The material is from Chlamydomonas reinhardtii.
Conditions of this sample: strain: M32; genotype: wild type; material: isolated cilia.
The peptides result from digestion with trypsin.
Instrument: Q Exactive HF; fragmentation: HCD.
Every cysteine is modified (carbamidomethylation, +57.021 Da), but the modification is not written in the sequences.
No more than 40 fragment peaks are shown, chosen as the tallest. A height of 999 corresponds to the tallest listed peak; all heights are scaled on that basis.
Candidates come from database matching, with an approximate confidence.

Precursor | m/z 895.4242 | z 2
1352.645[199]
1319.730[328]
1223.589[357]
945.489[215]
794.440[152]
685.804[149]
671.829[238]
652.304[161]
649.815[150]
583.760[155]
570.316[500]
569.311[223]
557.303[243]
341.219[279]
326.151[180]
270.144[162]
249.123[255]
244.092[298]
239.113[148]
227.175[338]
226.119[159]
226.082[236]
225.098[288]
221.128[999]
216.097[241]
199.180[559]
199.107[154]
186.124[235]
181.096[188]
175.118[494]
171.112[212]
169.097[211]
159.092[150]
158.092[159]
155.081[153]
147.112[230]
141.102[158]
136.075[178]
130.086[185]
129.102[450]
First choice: NVSHEYDTLEEQLGR
Conf.: 70%
Lower-ranked matches: other (30%)
Neutral mass: 1788.834 Da
Fragment ions: [(175.118, "y1"), (945.489, "y8"), (1223.589, "y10"), (1352.645, "y11"), (158.092, "y1-NH3"), (186.124, "a2"), (136.075, "immonium Y")]